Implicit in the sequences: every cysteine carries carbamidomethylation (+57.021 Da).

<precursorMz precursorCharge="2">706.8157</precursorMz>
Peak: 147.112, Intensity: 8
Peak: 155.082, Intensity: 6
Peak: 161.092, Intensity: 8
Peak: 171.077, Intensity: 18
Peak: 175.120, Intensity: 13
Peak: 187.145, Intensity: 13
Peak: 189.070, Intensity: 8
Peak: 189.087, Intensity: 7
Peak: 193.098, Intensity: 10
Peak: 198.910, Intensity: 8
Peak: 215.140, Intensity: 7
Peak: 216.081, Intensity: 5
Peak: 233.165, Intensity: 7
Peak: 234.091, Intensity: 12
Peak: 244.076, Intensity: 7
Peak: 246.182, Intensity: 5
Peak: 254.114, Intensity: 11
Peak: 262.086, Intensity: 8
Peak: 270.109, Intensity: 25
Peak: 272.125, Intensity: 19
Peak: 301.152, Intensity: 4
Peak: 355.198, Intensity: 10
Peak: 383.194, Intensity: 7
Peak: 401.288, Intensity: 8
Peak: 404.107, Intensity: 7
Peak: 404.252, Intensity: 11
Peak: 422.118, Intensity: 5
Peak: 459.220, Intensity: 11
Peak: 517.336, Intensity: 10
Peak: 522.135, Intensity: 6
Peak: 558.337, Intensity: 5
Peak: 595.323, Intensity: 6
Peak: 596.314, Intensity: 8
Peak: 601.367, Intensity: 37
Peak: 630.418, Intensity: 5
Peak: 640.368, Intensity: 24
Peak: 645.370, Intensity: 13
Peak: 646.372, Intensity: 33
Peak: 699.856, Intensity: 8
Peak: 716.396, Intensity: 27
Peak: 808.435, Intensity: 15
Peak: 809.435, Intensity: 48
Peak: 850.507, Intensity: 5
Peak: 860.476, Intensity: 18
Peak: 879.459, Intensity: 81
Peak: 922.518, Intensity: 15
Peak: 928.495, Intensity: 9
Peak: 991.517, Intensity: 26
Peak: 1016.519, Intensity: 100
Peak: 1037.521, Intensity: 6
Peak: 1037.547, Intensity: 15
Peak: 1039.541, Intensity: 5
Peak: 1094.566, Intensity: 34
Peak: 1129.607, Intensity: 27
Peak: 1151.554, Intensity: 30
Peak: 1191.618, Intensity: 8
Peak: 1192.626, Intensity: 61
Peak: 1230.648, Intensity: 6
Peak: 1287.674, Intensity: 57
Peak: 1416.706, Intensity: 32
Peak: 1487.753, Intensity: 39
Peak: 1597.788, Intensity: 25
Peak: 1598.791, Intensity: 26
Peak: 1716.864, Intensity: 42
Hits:
  CTCMDDIISAVK (probable, 90%)
Modifications: only the fixed ones; Elemental formula: C56H97N15O21S3; Explained intensity: 13%; Measured neutral mass: 1411.617 Da; Order taken from the database: C1-T2, S9-A10
Fragment annotation:
Peak: 147.112, Intensity: 8 (y1)
Peak: 155.082, Intensity: 6 (unknown)
Peak: 161.092, Intensity: 8 (unknown)
Peak: 171.077, Intensity: 18 (unknown)
Peak: 175.120, Intensity: 13 (unknown)
Peak: 187.145, Intensity: 13 (unknown)
Peak: 189.070, Intensity: 8 (unknown)
Peak: 189.087, Intensity: 7 (unknown)
Peak: 193.098, Intensity: 10 (unknown)
Peak: 198.910, Intensity: 8 (unknown)
Peak: 215.140, Intensity: 7 (unknown)
Peak: 216.081, Intensity: 5 (unknown)
Peak: 233.165, Intensity: 7 (unknown)
Peak: 234.091, Intensity: 12 (a2)
Peak: 244.076, Intensity: 7 (b2-H2O)
Peak: 246.182, Intensity: 5 (y2)
Peak: 254.114, Intensity: 11 (unknown)
Peak: 262.086, Intensity: 8 (b2)
Peak: 270.109, Intensity: 25 (unknown)
Peak: 272.125, Intensity: 19 (unknown)
Peak: 301.152, Intensity: 4 (unknown)
Peak: 355.198, Intensity: 10 (unknown)
Peak: 383.194, Intensity: 7 (unknown)
Peak: 401.288, Intensity: 8 (unknown)
Peak: 404.107, Intensity: 7 (b3-H2O)
Peak: 404.252, Intensity: 11 (y4)
Peak: 422.118, Intensity: 5 (b3)
Peak: 459.220, Intensity: 11 (unknown)
Peak: 517.336, Intensity: 10 (y5)
Peak: 522.135, Intensity: 6 (unknown)
Peak: 558.337, Intensity: 5 (unknown)
Peak: 595.323, Intensity: 6 (unknown)
Peak: 596.314, Intensity: 8 (unknown)
Peak: 601.367, Intensity: 37 (unknown)
Peak: 630.418, Intensity: 5 (y6)
Peak: 640.368, Intensity: 24 (unknown)
Peak: 645.370, Intensity: 13 (unknown)
Peak: 646.372, Intensity: 33 (unknown)
Peak: 699.856, Intensity: 8 (unknown)
Peak: 716.396, Intensity: 27 (unknown)
Peak: 808.435, Intensity: 15 (unknown)
Peak: 809.435, Intensity: 48 (unknown)
Peak: 850.507, Intensity: 5 (unknown)
Peak: 860.476, Intensity: 18 (y8)
Peak: 879.459, Intensity: 81 (unknown)
Peak: 922.518, Intensity: 15 (unknown)
Peak: 928.495, Intensity: 9 (unknown)
Peak: 991.517, Intensity: 26 (y9)
Peak: 1016.519, Intensity: 100 (unknown)
Peak: 1037.521, Intensity: 6 (unknown)
Peak: 1037.547, Intensity: 15 (unknown)
Peak: 1039.541, Intensity: 5 (unknown)
Peak: 1094.566, Intensity: 34 (unknown)
Peak: 1129.607, Intensity: 27 (unknown)
Peak: 1151.554, Intensity: 30 (y10)
Peak: 1191.618, Intensity: 8 (unknown)
Peak: 1192.626, Intensity: 61 (unknown)
Peak: 1230.648, Intensity: 6 (unknown)
Peak: 1287.674, Intensity: 57 (unknown)
Peak: 1416.706, Intensity: 32 (unknown)
Peak: 1487.753, Intensity: 39 (unknown)
Peak: 1597.788, Intensity: 25 (unknown)
Peak: 1598.791, Intensity: 26 (unknown)
Peak: 1716.864, Intensity: 42 (unknown)

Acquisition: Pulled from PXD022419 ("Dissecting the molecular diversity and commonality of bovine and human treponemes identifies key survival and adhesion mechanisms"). The sample: organism: Treponema phagedenis; material: cell pellet. Proteolysis: trypsin. For these measurements the instrument was Q Exactive.